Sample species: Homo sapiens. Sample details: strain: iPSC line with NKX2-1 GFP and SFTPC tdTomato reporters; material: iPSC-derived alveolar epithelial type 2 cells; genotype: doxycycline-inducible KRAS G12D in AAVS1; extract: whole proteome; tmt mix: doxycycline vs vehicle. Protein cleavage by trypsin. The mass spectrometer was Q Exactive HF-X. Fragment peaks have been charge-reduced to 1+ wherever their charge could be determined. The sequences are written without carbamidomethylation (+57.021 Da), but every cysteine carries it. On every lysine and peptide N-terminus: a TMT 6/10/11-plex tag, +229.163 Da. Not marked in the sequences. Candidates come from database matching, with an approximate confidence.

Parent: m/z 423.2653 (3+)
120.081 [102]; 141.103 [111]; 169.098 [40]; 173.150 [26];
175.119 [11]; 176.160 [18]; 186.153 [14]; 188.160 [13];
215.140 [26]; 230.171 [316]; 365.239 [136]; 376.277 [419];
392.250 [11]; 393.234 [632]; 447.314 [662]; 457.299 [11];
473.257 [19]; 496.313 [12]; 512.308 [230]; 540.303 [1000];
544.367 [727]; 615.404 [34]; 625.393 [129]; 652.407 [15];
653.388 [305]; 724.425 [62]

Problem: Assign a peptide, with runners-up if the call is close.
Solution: YFIAPAK, near certain

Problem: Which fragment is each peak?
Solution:
- b2+, 540.303
- y3+, 544.367
- y2+, 447.314
- b1+, 393.234
- y1+, 376.277
- whole tag, 230.171
- b3+, 653.388
- a2+, 512.308
- a1+, 365.239
- a3+, 625.393
- int. AP-CO, 141.103
- imm(F), 120.081
- b4+, 724.425
- int. AP, 169.098
- y4+, 615.404

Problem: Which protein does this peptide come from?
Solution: Laminin subunit gamma-1 (LAMC1, P11047), residues 558 to 564.

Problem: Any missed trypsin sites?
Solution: No, none.

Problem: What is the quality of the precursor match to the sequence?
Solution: The mass error is -0.1 ppm, as the calculated m/z is 423.2653.

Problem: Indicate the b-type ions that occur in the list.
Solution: b1, b2, b3 and b4.